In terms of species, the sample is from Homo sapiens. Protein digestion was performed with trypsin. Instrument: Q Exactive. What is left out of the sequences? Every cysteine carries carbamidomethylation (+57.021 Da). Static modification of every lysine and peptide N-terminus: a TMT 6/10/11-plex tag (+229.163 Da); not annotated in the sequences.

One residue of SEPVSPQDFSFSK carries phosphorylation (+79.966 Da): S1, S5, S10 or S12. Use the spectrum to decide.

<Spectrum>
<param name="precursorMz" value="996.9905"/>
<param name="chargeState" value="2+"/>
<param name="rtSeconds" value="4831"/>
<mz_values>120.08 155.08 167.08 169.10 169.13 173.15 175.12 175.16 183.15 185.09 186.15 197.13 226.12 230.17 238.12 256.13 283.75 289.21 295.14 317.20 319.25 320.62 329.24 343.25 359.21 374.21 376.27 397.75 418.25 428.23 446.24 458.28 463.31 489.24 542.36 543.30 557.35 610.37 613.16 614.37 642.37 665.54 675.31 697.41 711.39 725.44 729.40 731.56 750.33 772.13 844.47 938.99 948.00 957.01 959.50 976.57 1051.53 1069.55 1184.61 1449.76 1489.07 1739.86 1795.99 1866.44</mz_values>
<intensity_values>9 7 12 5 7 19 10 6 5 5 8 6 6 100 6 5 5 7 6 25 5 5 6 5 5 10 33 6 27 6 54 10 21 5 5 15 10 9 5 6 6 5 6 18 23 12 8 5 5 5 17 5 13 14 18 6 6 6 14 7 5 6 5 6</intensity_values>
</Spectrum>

The modified site is S5, giving SEPVS(ph)PQDFSFSK. Agreement with b1 at 317.20, b2 at 446.24 and b3 at 543.30 is found for S5 but not for S1. A modification at S5 accounts for y4 at 697.41, y5 at 844.47 and y6 at 959.50, whereas one at S10 does not. The ion evidence from y2 at 463.31, y4 at 697.41 and y6 at 959.50 matches a modified S5 and not a modification on S12.

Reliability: confident, 99%
Fragment assignments: imm(F) 120.08, int PV-CO 169.13, int PV 197.13, int PQ 226.12, whole tag 230.17, a1 289.21, b1 317.20, y1 376.27, a2 418.25, b2-H2O 428.23, b2 446.24, y2 463.31, b3 543.30, y3 610.37, a4 614.37, b4 642.37, y4 697.41, b5-H3PO4 711.39, y5 844.47, prec-H3PO4++ 948.00, y6 959.50, b8-H3PO4 1051.53, y7-H2O 1069.55, y8 1184.61, y11-H3PO4 1449.76